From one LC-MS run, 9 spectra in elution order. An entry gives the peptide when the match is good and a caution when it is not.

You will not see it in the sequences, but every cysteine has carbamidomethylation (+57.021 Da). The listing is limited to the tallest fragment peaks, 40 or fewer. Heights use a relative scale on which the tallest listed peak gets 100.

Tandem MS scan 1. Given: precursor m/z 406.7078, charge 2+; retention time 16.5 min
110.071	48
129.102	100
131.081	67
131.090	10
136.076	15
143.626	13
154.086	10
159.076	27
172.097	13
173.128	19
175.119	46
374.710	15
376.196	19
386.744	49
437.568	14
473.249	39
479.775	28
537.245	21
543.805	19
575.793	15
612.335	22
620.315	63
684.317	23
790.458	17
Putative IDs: unknown

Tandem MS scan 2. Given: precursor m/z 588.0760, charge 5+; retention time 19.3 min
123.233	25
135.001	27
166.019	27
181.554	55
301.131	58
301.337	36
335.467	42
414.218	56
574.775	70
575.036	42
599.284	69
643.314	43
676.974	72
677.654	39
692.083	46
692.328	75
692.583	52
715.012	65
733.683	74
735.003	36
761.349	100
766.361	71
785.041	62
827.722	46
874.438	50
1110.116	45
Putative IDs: unassigned

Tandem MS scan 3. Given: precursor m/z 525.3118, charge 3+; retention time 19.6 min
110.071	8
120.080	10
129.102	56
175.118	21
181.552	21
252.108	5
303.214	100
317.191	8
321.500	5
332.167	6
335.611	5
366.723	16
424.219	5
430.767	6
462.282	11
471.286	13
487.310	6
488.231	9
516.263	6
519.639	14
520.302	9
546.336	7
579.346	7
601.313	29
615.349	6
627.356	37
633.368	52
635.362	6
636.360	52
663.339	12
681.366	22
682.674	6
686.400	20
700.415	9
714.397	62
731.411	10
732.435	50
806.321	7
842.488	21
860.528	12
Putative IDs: unidentified

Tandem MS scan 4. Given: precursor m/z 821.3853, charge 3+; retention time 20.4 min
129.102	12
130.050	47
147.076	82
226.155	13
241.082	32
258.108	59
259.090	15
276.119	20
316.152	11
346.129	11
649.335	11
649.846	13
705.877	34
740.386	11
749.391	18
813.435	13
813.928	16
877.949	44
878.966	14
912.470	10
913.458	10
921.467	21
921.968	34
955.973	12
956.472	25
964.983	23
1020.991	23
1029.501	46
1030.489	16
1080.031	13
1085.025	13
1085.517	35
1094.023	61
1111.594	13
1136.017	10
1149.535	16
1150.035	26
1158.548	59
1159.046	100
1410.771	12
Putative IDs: none found

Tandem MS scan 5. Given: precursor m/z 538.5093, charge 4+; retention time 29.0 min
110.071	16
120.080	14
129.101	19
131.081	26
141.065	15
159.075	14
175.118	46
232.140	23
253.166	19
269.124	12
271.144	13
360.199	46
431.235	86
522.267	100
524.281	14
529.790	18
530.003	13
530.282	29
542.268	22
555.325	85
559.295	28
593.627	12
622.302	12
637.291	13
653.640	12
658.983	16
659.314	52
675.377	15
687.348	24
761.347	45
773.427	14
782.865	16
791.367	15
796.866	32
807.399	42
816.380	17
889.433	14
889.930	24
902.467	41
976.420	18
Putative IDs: unidentified

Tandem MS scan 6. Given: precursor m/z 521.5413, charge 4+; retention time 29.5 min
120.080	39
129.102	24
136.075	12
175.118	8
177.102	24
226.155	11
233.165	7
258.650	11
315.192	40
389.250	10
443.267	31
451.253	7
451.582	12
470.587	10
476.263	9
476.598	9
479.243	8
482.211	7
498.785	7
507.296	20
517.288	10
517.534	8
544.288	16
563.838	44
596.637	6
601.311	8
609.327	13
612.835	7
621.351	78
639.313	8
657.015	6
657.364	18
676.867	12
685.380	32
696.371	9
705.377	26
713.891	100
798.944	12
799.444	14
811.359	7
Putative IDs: no peptide assigned

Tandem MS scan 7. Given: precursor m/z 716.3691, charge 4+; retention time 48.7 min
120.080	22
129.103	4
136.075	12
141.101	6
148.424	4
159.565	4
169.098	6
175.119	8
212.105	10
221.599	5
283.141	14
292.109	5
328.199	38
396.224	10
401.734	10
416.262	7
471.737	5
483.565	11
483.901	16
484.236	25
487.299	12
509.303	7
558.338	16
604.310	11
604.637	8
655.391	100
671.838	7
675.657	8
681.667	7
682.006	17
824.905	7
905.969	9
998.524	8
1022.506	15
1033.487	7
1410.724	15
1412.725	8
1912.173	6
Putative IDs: no confident match

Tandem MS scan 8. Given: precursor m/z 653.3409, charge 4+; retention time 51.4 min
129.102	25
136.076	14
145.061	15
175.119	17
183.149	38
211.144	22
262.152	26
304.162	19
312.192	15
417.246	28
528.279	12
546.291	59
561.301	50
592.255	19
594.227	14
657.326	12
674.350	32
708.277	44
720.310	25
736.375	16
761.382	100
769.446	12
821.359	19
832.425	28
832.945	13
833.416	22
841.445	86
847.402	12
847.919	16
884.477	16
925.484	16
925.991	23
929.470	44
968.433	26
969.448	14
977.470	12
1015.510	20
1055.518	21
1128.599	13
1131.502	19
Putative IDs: no reliable match

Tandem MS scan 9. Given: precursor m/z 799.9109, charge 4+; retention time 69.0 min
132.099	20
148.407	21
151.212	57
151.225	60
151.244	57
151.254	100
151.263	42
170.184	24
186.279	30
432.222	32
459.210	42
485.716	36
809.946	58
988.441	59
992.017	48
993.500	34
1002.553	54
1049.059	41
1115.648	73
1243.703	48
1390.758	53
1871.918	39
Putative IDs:
  [Acetyl]-MEVKDANSALLSNYEVFQLLTDLKEQR | fairly confident
  MEVK[Acetyl]DANSALLSNYEVFQLLTDLKEQR | doubtful
Too few site-determining ions to place the modification firmly.
Molecular formula: C140H226N36O47S | From protein: DNA-directed RNA polymerase III subunit RPC9 (CRCP, O75575)
Fragment annotation under the best match: 432.222 (y3 +EQR) | 1002.553 (y8) | 1115.648 (y9 +L) | 1243.703 (y10 +Q) | 1390.758 (y11 +F) | 809.946 (y13++ +EV) | 992.017 (y16++ +SNY) | 459.210 (b8++) | 988.441 (b9 +A) | 485.716 (b9-H2O++)

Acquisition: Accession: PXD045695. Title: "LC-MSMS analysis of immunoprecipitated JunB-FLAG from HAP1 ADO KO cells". The biological source of the sample is Homo sapiens. Experimental condition: strain: HAP1; material: cells; genotype: ADO knockout, transfected with JUNB-FLAG plasmid; health: chronic myelogenous leukemia derived cell line; treatment: non-targeting control siRNA; dose: 25 nM siRNA; medium: IMDM; extract: JUNB-FLAG immunoprecipitation (Flag-Trap), Arg-C digest. The instrument was Orbitrap Eclipse, and the fragmentation method was HCD.